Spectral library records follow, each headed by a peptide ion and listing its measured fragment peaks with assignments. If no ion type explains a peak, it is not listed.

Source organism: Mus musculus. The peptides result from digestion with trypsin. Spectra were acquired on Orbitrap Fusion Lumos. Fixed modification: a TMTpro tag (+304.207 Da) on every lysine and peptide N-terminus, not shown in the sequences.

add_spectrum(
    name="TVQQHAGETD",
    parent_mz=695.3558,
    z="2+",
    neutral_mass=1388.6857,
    productMz=[110.071,181.108,187.071,209.103,235.092,258.108,266.125,403.147,406.261,505.329,605.391,611.239,619.825,629.252,633.388,733.450,761.446,870.510,880.490,898.506,969.542,1026.565,1155.607],
    int=[612,43,35,133,79,34,36,31,138,228,35,61,35,110,487,152,999,404,35,528,284,225,201],
    ann=["imm. H","int HA-CO","int GE","int HA","y2","int AGE","int QH","y4-H2O","b1","b2","a3","y6-H2O","b9-H2O++","y6","b3","a4","b4","a5","b5-H2O","b5","b6","b7","b8"]
)
Est. probability: 0.90

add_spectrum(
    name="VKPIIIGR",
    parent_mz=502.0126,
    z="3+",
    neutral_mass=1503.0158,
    productMz=[112.087,158.092,175.119,215.114,232.140,305.214,328.198,345.225,376.288,437.313,458.309,467.323,571.393,643.447,651.419,668.445,756.528,836.586,1018.727,1046.723,1100.746,1131.812,1159.806],
    int=[73,186,796,156,213,327,128,222,198,67,215,57,70,60,90,985,57,741,309,999,500,172,826],
    ann=["imm. R-NH3","y1-NH3","y1","y2-NH3","y2","whole tag","y3-NH3","y3","a1","int PIII","y4","b3++","y5","int KPI","y6-NH3","y6","int KPII","b2","a4","b4","y7","a5","b5"]
)
Est. probability: 0.99

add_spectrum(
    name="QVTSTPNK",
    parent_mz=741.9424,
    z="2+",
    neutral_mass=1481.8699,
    productMz=[305.214,405.278,433.273,451.320,504.347,532.342,565.363,633.389,662.416,692.424,702.412,720.423,732.940,763.463,793.475,803.459,821.469,850.496,951.544,1032.571,1050.604],
    int=[322,134,784,263,101,403,75,217,999,63,109,267,42,164,95,161,349,138,195,39,151],
    ann=["whole tag","a1","b1","y1","a2","b2","y2","b3","y3","a4","b4-H2O","b4","prec-H2O++","y4","a5","b5-H2O","b5","y5","y6","b7","y7"]
)
Est. probability: 0.99

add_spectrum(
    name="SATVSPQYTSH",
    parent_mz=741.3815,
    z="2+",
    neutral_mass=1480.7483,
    productMz=[110.071,136.075,156.076,225.098,243.108,305.213,313.149,326.145,344.156,389.181,392.245,435.288,463.282,489.207,507.219,536.333,546.318,564.330,617.264,635.281,635.402,645.388,663.397,722.433,732.329,732.418,732.870,750.429,819.361,947.544,975.539,1110.607,1138.602,1221.636,1239.653],
    int=[280,159,845,200,468,65,48,41,289,76,80,24,134,35,135,45,57,336,24,28,70,138,525,50,173,181,36,999,89,53,260,63,97,27,55],
    ann=["imm. H","imm. Y","y1","y2-H2O","y2","whole tag","int SPQ","y3-H2O","y3","int PQY","b1","a2","b2","y4-H2O","y4","a3","b3-H2O","b3","y5-H2O","y5","a4","b4-H2O","b4","a5","y6","b5-H2O","prec-NH3++","b5","y7","a7","b7","a8","b8","b9-H2O","b9"]
)
Est. probability: 0.99